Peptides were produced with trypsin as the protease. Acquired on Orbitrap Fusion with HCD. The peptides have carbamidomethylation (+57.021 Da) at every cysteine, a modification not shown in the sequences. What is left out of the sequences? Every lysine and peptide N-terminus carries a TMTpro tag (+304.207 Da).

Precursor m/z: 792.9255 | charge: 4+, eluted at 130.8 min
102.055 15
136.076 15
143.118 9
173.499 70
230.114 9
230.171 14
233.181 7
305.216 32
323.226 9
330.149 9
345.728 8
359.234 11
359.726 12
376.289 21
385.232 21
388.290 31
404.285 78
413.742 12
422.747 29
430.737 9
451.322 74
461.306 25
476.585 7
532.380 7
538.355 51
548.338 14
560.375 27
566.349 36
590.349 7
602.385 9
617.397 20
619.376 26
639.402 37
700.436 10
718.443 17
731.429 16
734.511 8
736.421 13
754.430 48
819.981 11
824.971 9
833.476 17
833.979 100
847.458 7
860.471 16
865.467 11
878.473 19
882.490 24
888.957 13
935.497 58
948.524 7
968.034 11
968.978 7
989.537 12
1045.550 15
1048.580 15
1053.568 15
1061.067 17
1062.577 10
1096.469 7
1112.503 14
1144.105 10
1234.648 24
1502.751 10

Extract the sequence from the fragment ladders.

For the precursor at m/z 792.9255 in charge state 4+, the neutral mass is 3167.673 Da.

y ions: C-terminus first, starting mass water plus a proton (19.018):
y1 451.322: +432.304 = K(+304.21)
y2 538.355: +87.033 = S
y3 639.402: +101.047 = T
y4 754.430: +115.028 = D
y5 882.490: +128.060 = Q
y6 1045.550: +163.060 = Y
y 1502.751: +457.201 = residues left unassigned
MH+ exceeds the last y ion by 1665.93, corresponding to residues left unassigned

b ions read from the N-terminal end; the starting point is a proton (1.007):
b1 404.285: +403.278 = V with the terminal +304.21
b2 461.306: +57.021 = G
b3 560.375: +99.069 = V
b4 617.397: +57.022 = G
b5 718.443: +101.046 = T
b6 878.473: +160.030 = C(+57.02)
b7 935.497: +57.024 = G
b8 1048.580: +113.083 = L/I
b 1234.648: +186.068 = a gap (could be W, or A + D, or E + G, in either order)

From b 1234.648, y 1502.751 and the neutral mass: 432.29 = K(+304.21)

Sequence with mass gaps: VGVGTCGL[186.068]K[457.201]YQDTSK. L is written for L/I.

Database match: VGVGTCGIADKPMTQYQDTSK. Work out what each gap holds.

186.068 Da is AD, whose residues add up to 186.064.
457.201 Da is PMTQ, whose residues add up to 457.200.
The peptide's calculated mass is 3167.678 Da.

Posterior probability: 99%
Fragment assignments:
immonium Y 136.08
internal-TQ 230.11
whole tag 305.22
internal-PMT 330.15
a1 376.29
b1 404.29
y1 451.32
b2 461.31
a3 532.38
y2 538.36
internal-DK 548.34
b3 560.38
b4 617.40
internal-ADK 619.38
y3 639.40
b5-H2O 700.44
b5 718.44
y4-H2O 736.42
y4 754.43
b11-H2O^2+ 824.97
b11^2+ 833.98
b6-H2O 860.47
y5-NH3 865.47
b6 878.47
y5 882.49
b7 935.50
y11^2+ 968.03
b14-H2O^2+ 989.54
y6 1045.55
b8 1048.58
b15-H2O^2+ 1053.57
y13^2+ 1061.07
b15^2+ 1062.58
b16^2+ 1144.11
b10 1234.65
y10 1502.75